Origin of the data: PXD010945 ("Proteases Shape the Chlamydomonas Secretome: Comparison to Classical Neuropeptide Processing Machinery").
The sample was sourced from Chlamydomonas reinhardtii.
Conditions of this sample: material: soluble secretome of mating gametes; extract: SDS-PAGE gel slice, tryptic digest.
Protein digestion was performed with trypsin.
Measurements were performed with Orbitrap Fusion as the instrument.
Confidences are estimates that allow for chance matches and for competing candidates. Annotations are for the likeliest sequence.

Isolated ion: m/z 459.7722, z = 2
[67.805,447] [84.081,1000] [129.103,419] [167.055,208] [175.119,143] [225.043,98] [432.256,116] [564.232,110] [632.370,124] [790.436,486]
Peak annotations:
mz,ion
175.119,y1
432.256,y4
632.370,y6
790.436,y8
84.081,imm(K-NH3)
Putative peptide: KGTSLASVR
Confidence in the match: good, 95%
Chemical formula: C38H71N13O13
Theoretical neutral mass: 917.5294 Da
Precursor error: +0.5 ppm
Protein match: Pherophorin domain-containing protein (CHLRE_10g452250v5, A8I011)
Protein positions: 496-504
Neutral mass: 917.530 Da